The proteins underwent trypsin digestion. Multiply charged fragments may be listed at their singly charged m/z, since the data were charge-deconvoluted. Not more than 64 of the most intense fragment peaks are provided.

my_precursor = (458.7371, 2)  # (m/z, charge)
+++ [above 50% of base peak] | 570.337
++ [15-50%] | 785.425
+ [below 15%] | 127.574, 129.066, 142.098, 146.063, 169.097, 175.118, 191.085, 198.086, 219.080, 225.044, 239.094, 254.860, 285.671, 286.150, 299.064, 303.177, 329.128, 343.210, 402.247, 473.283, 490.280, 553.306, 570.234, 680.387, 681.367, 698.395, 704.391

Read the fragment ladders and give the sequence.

For the precursor at m/z 458.7371 in charge state 2+, the neutral mass is 915.460 Da.

Reading the y ions from the C-terminus, with water plus a proton (19.018) as the start:
y1 175.118: +156.100 = R
y2 303.177: +128.059 = Q
y3 402.247: +99.070 = V
y4 473.283: +71.036 = A
y5 570.337: +97.054 = P
y6 698.395: +128.058 = Q
y7 785.425: +87.030 = S
Mass difference, last y ion to MH+: 131.04 = M

Match = MSQPAVQR, mass (calc.) = 915.460 Da.

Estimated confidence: 99%
Identified fragments: y5 at 570.337 | y7 at 785.425 | b3-H2O at 329.128 | y2 at 303.177 | y4 at 473.283 | y1 at 175.118 | y6 at 698.395 | a2 at 191.085 | y5^2+ at 285.671 | y5-NH3 at 553.306 | y3 at 402.247 | b2 at 219.080 | y2-NH3 at 286.150 | y6-NH3 at 681.367 | PA internal at 169.097